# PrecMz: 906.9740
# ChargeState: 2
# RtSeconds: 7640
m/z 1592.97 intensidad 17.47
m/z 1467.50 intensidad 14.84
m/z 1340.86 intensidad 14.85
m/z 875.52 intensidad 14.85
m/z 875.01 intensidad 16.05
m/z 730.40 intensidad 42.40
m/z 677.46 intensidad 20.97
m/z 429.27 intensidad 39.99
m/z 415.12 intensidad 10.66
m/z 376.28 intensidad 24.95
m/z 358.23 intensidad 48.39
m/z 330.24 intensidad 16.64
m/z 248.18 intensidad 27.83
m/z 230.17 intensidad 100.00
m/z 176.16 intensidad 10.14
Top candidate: [+229.1629]-QAWDQMM[+15.9949]STLK[+229.1629]
Probability correct: 0.50
Lower-ranked matches: [+229.1629]-QAWDQM[+15.9949]MSTLK[+229.1629] (prob. 0.50)
The doubt is over which residue is modified.
Source protein: Myb-binding protein 1A (Mybbp1a, Q7TPV4)
Measured neutral mass: 1811.933 Da
Peaks accounted for, assuming the first: y1 376.28; y4 677.46; b1 358.23; b2 429.27; b4 730.40; a1 330.24

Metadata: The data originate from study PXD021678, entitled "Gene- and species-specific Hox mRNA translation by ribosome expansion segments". The sample was prepared from Mus musculus. Experimental condition: strain: FVB; material: embryo lysate; time: embryonic day 11.5; extract: 4xS1m aptamer RNA pulldown, RNase A eluate. Digestion was done with trypsin. Peptides were fragmented with HCD and the spectra were recorded on LTQ Orbitrap Elite. Low-resolution MS/MS; allow 0.5 m/z on fragment masses.